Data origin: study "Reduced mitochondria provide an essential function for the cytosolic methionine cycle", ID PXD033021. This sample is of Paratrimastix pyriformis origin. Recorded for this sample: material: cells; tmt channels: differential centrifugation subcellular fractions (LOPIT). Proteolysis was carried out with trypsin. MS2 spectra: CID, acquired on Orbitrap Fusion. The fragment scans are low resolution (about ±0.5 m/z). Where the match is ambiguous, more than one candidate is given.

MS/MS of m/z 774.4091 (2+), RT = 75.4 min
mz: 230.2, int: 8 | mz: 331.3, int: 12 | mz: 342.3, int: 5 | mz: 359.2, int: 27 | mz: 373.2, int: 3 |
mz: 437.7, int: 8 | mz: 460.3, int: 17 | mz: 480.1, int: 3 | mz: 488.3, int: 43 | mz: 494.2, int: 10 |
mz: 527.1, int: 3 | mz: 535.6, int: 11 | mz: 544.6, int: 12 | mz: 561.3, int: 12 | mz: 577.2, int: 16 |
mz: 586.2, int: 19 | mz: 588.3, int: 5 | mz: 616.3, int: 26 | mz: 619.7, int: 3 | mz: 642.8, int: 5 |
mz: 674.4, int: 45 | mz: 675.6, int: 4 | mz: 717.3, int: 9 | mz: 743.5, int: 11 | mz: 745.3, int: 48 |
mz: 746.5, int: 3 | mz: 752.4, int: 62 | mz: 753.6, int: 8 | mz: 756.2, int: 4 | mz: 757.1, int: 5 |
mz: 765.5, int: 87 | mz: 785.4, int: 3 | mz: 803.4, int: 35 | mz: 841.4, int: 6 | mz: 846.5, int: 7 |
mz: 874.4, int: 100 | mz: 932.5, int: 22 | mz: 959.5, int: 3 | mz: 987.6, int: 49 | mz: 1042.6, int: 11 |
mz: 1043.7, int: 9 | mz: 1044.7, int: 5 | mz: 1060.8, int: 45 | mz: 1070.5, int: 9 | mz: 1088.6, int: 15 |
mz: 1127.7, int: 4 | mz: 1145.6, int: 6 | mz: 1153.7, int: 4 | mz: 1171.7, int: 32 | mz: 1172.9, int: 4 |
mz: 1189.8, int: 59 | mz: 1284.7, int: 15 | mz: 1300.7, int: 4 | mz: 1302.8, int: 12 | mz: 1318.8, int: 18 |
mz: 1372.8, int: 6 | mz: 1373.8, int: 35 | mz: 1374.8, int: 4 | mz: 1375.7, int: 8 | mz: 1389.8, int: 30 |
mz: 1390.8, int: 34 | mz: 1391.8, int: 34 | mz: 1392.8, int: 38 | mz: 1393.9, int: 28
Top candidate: [TMT6plex]-EEQEEITTLAR, probability 0.99
Modified residues: a TMT 6/10/11-plex tag on the N-terminus
Chemical formula: C62[13C]4H111N16[15N]O25
Monoisotopic mass: 1546.8042 Da
Intensity explained: 62%
Bonds covered: 8 of 10
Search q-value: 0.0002
From protein: Septum-promoting GTP-binding protein 1 (PAPYR_1248, A0ABQ8UVF3)
Species: Paratrimastix pyriformis
Precursor neutral mass: 1546.804 Da
Assignments: a1+ (331.3), y3-NH3+ (342.3), y3+ or b1+ (359.2), y4+ or a2+ (460.3), b2+ (488.3), y5+ (561.3), a3+ (588.3), b3+ (616.3), y6+ (674.4), a4+ (717.3), b4+ (745.3), b4+ isotope (746.5), precursor-H2O++ (765.5), y7-H2O+ (785.4), y7+ (803.4), a5+ (846.5), b5+ (874.4), y8+ (932.5), a6+ (959.5), b6+ (987.6), y9-H2O+ (1042.6), y9-H2O+ isotope (1043.7), y9+ (1060.8), b7-H2O+ (1070.5), b7+ (1088.6), y10+ (1189.8), b9-H2O+ (1284.7), b10+ (1373.8), b10+ isotope (1374.8)